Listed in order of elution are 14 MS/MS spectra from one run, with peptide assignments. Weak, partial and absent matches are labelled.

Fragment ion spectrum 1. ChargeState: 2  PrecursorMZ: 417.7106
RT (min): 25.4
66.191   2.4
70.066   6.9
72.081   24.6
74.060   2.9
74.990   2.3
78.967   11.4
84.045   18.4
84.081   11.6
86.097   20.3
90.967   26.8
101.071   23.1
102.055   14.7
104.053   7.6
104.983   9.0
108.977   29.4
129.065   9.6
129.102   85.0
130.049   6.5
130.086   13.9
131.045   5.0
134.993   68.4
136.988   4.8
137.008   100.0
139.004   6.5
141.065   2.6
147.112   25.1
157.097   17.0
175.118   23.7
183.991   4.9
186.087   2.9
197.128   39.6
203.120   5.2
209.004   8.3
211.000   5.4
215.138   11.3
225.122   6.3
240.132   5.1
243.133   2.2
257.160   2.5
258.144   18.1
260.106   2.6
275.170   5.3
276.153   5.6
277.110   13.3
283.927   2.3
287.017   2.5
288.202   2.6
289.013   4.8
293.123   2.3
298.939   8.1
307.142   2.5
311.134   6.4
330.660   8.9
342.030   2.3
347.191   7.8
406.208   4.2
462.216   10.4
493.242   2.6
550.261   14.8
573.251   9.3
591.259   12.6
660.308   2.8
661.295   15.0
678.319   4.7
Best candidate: GVQGSMQK 99%
Calculated mass: 833.4065 Da | Matched intensity: 36%
Fragment annotation:
  129.102 a2
  147.112 y1
  72.081 immonium V
  101.071 immonium Q
  84.045 immonium Q-17
  258.144 y2-17
  157.097 b2
  661.295 y6-17
  550.261 y5
  130.086 y1-17
  84.081 immonium K-17
  330.660 y6-18^2
  104.053 immonium M
  275.170 y2
  678.319 y6
  406.208 y3
  660.308 y6-18
  493.242 y4
  257.160 a3

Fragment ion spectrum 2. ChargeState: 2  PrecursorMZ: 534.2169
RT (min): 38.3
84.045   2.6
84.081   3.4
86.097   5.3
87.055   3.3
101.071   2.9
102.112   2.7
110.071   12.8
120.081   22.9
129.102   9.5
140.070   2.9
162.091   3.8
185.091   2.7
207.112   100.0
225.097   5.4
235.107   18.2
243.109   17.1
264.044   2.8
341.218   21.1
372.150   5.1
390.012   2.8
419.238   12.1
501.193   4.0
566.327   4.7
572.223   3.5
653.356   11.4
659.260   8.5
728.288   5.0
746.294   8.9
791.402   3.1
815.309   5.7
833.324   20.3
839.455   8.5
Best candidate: SFSSSAEEHS 99%
Calculated mass: 1066.4203 Da | Matched intensity: 70%
Fragment annotation:
  207.112 a2
  120.081 immonium F
  833.324 y8
  235.107 b2
  243.109 y2
  110.071 immonium H
  746.294 y7
  659.260 y6
  815.309 y8-18
  225.097 y2-18
  372.150 y3
  728.288 y7-18
  501.193 y4
  572.223 y5
  84.045 immonium E-18
Looks chimeric with: QTSVSGPAPPK, 2+, precursor 534.79. Ions: y3 341.218, y6 566.327, y7 653.356, y9 839.455

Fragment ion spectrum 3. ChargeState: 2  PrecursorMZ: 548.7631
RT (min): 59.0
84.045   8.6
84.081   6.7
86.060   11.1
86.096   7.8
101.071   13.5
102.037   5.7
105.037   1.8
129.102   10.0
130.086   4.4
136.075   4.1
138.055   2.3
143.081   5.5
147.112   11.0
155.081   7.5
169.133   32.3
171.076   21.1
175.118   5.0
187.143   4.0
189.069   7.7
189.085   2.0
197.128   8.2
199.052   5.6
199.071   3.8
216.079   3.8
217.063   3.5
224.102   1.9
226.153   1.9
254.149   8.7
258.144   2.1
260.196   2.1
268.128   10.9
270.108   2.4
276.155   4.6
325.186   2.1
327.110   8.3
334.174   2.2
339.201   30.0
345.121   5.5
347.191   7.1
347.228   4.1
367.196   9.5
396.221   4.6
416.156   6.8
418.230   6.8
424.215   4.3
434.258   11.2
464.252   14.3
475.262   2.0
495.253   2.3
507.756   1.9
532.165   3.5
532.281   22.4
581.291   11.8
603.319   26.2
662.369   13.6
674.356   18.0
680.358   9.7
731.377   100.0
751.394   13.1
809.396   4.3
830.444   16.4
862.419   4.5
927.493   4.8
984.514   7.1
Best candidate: ESAM(+15.99)DLSSLK 90%
Calculated mass: 1095.5118 Da | Matched intensity: 16%
Fragment annotation:
  662.369 y6
  434.258 y4
  147.112 y1
  129.102 y1-18
  84.045 immonium E-18
  86.096 immonium L/I
  84.081 immonium K-17
  130.086 y1-17
  809.396 y7
  347.228 y3
  199.071 b2-18
  532.165 b5-18
  270.108 b3-18
  260.196 y2
  189.085 a2

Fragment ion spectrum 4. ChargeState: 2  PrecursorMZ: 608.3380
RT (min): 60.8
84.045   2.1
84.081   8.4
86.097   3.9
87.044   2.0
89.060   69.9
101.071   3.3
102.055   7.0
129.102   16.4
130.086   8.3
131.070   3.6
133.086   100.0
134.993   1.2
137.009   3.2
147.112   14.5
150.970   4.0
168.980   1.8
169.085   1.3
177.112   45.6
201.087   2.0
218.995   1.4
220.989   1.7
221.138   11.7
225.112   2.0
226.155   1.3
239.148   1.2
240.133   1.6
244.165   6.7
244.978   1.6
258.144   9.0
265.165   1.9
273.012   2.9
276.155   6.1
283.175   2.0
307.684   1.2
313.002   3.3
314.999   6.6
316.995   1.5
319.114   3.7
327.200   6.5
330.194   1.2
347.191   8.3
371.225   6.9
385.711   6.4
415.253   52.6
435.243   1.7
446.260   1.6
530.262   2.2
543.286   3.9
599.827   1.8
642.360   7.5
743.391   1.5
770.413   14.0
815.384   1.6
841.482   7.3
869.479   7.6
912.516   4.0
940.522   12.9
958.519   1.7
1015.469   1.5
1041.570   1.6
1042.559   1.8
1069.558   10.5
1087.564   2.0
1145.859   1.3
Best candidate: TREGVVQVAEK 99%
Calculated mass: 1214.6619 Da | Matched intensity: 31%
Fragment annotation:
  129.102 y1-18
  147.112 y1
  770.413 b7
  940.522 b9
  1069.558 b10
  258.144 y2-18
  84.081 immonium K-17
  130.086 y1-17
  347.191 y3
  869.479 b8
  642.360 b6
  841.482 a8
  102.055 immonium E
  327.200 int(VVQ)
  385.711 b7^2
  276.155 y2
  543.286 b5
  101.071 immonium Q
  84.045 immonium E-18
  599.827 precursor-17^2
  958.519 y9
  435.243 b8^2
  446.260 y4
  1041.570 a10

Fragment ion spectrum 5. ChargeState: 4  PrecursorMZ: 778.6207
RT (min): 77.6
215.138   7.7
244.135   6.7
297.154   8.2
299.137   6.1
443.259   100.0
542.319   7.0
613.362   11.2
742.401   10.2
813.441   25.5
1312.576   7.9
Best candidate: DKTVEIHEENEVASGTQSGGTEAEAVPAQK 60% / none of these 40%
Fragment annotation:
  443.259 y4
  813.441 y8
  613.362 y6
  742.401 y7
  297.154 int(PAQ)
  542.319 y5

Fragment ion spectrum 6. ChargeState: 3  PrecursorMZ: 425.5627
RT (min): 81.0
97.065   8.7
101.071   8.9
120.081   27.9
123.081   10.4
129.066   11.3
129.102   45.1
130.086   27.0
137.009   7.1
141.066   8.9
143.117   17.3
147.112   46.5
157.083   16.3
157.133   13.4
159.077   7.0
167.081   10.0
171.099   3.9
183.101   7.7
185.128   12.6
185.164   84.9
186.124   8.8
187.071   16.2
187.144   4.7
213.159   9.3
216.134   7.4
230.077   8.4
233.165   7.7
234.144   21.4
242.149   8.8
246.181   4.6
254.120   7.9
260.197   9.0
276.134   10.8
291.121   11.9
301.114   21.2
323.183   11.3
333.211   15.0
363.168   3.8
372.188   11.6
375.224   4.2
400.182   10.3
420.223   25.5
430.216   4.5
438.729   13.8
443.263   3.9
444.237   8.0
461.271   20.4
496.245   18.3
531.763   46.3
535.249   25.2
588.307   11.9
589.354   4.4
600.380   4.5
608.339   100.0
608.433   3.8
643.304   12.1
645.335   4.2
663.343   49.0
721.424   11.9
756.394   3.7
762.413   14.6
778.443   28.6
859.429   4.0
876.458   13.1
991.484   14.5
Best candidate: VIADNVKDWSK 99%
Calculated mass: 1273.6667 Da | Matched intensity: 56%
Fragment annotation:
  185.164 a2
  663.343 y5
  147.112 y1
  531.763 y9^2
  129.102 y1-18
  130.086 y1-17
  420.223 y3
  535.249 y4
  234.144 y2
  301.114 int(ADN)
  496.245 y8^2
  187.071 int(AD)
  762.413 y6
  991.484 y8
  438.729 y7^2
  157.133 int(IA-28)
  876.458 y7
  185.128 int(IA)
  588.307 y10^2
  400.182 int(ADNV)
  213.159 b2
  230.077 int(DN)
  216.134 y2-18
  159.077 int(AD-28)
  430.216 y7-17^2
  645.335 y5-18
  859.429 y7-17

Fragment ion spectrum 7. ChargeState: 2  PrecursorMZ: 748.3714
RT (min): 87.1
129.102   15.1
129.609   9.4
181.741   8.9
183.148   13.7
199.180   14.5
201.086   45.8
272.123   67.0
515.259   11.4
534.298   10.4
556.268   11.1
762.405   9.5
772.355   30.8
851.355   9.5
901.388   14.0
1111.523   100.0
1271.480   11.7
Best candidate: AEALPLEAADEGGPR 90%
Calculated mass: 1494.7314 Da | Matched intensity: 73%
Fragment annotation:
  1111.523 y11
  272.123 b3
  201.086 b2
  772.355 y8
  901.388 y9
  515.259 y5
  556.268 y11^2

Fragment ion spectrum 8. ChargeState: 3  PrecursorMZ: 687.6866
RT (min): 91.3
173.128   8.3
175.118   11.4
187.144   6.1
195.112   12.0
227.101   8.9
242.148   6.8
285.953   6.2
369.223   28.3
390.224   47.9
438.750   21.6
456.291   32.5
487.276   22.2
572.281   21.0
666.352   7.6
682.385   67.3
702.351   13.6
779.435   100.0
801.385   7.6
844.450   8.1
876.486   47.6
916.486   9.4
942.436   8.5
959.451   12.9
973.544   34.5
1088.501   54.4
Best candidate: YSALHTQSAEPPPPEPARI 90%
Calculated mass: 2060.0327 Da | Matched intensity: 83%
Fragment annotation:
  779.435 y7
  682.385 y6
  1088.501 b10
  390.224 y7^2
  876.486 y8
  973.544 y9
  456.291 y4
  487.276 y9^2
  438.750 y8^2
  572.281 b5
  959.451 b9
  195.112 int(PP)
  227.101 int(EP)
  942.436 b9-17
  801.385 b7

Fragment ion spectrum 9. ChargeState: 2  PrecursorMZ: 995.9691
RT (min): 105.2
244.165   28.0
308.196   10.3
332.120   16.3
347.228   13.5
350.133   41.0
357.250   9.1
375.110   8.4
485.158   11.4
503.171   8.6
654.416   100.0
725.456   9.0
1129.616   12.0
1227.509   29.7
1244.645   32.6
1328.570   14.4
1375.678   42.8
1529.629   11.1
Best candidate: AGSDGDIMDSSTEAPPISIK 90%
Calculated mass: 1989.9201 Da | Matched intensity: 60%
Fragment annotation:
  654.416 y6
  1375.678 y13
  1244.645 y12
  347.228 y3
  1129.616 y11
  485.158 b6-18
  308.196 int(PPI)
  725.456 y7
  503.171 b6

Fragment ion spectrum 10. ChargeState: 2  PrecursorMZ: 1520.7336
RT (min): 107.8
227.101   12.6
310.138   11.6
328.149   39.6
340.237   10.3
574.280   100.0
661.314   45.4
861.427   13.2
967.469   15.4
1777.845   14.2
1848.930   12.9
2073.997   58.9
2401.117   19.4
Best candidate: AGLAPETPETPAGASETAQATDLSLSPGGESK 60% / none of these 40%
Fragment annotation:
  574.280 y6
  2073.997 y22
  661.314 y7
  328.149 int(PET)
  2401.117 y25
  967.469 b10
  1777.845 y18
  861.427 y9
  227.101 int(PE)
  310.138 int(PET-18)

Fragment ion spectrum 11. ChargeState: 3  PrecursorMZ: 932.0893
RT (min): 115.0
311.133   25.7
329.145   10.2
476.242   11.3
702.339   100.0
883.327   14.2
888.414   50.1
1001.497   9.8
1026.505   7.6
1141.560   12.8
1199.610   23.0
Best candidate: EAQSPS(+79.97)PPHPVSM(+15.99)GPPTLWPETEAR 60% / EAQS(+79.97)PSPPHPVSM(+15.99)GPPTLWPETEAR 15% / EAQSPSPPHPVS(+79.97)M(+15.99)GPPTLWPETEAR 10%
Fragment annotation, taking the likeliest candidate:
  702.339 y6
  888.414 y7
  311.133 b3-18
  1199.610 y10
  476.242 y4
  329.145 b3
  1001.497 y8

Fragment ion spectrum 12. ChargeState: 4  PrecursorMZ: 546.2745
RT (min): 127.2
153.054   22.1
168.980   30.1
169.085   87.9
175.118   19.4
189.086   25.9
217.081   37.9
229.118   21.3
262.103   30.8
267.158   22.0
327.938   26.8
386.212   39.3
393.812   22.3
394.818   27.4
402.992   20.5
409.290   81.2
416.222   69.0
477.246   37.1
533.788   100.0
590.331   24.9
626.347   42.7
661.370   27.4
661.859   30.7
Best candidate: SESEVEEAAAIIAQRPDNPR 90%
Calculated mass: 2181.0662 Da | Matched intensity: 37%
Fragment annotation:
  533.788 y9^2
  386.212 y3
  217.081 b2
  477.246 y8^2
  661.370 y12^2
  189.086 a2
  590.331 y10^2
  175.118 y1

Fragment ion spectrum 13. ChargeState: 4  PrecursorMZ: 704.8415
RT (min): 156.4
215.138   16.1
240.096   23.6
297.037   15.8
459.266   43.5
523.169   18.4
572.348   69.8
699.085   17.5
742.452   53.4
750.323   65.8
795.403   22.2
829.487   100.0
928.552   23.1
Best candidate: VTNDARENEMDENLEQVSGIIGNLR 60% / none of these 40%
Fragment annotation:
  829.487 y8
  572.348 y5
  742.452 y7
  459.266 y4
  928.552 y9

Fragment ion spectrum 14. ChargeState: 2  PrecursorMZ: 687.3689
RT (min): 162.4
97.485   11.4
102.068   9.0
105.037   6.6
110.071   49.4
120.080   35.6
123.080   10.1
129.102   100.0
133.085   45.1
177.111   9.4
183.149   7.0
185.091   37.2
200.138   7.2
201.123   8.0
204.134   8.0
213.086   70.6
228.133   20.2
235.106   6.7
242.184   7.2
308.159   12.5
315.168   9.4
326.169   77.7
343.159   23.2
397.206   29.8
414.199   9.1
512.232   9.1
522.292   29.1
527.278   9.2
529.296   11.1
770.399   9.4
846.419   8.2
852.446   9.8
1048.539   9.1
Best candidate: DPLADLNIKDFL 90%
Calculated mass: 1372.7238 Da | Matched intensity: 54%
Fragment annotation:
  326.169 b3
  213.086 b2
  185.091 a2
  120.080 immonium F
  397.206 b4
  522.292 y4
  343.159 int(DLN)
  228.133 int(LN)
  308.159 b3-18
  852.446 b8
  512.232 b5
  414.199 int(ADLN)
  200.138 int(LN-28)
  242.184 int(IK)

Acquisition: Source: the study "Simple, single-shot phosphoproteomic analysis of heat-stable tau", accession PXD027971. Species listed for the study: Macaca mulatta and Rattus norvegicus. The study develops an antibody-free, single-shot LC-MS/MS method to profile phosphorylation across the whole heat-stable tau protein, first in young versus aged rat frontal cortex and then in rhesus macaque prefrontal cortex. Macaques of different ages, young (<18 years) and aged (>18 years), including an aged animal with known low tau phosphorylation, were analysed. Each sample was run as total lysate and after TiO2 phosphopeptide enrichment, using either DTT or TCEP reduction. Conditions of this sample: material: dorsolateral prefrontal cortex; time: 7 years of age; age group: young; extract: heat-stable fraction, total lysate (unenriched). Enzyme used for proteolysis: trypsin. Acquisition instrument: Q Exactive.